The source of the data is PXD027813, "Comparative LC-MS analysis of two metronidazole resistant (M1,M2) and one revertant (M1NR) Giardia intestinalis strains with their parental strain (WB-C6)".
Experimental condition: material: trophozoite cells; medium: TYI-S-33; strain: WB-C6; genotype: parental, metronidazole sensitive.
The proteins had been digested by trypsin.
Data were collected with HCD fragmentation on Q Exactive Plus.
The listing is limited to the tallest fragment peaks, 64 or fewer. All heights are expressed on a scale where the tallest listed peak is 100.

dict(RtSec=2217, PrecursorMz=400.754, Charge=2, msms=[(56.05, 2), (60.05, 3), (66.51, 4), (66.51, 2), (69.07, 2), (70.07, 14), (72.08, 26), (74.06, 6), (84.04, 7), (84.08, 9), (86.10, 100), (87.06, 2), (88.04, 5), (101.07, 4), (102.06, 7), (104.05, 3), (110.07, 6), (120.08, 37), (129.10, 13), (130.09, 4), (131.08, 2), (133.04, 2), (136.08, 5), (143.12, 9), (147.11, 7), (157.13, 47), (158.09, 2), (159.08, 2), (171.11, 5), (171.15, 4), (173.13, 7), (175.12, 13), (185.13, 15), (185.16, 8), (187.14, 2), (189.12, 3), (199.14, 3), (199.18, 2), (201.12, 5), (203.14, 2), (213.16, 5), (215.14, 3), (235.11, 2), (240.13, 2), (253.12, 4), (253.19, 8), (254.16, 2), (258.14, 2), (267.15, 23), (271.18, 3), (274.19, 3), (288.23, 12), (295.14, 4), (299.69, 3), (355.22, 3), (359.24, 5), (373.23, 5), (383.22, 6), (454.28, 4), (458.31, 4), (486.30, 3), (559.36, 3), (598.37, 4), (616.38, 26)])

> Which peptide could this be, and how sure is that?
ALGTVAIR
How sure: 0.99
Alternative assignments: n/a

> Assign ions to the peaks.
72.08 [imm(V)] | 74.06 [imm(T)] | 86.10 [imm(L/I)] | 131.08 [int GT-CO] | 143.12 [int LG-CO] | 157.13 [a2] | 158.09 [y1-NH3] | 159.08 [int GT] | 171.11 [int LG] | 173.13 [int TV-CO] | 175.12 [y1] | 185.13 [b2] | 201.12 [int TV] | 240.13 [int GTV-H2O] | 258.14 [int GTV] | 271.18 [y2-NH3] | 299.69 [y6-H2O^2] | 359.24 [y3] | 458.31 [y4] | 559.36 [y5] | 598.37 [y6-H2O] | 616.38 [y6]

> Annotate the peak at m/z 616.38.
That's y6 at m/z 616.38, in other words the last 6 residues (GTVAIR), charge 1+.

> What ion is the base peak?
m/z 86.10 is labelled imm(L/I), which refers to the immonium ion of leucine or isoleucine.

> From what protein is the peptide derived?
AP complex subunit beta (GL50803_0021423, A8B9U8, Giardia intestinalis), residues 400 to 407.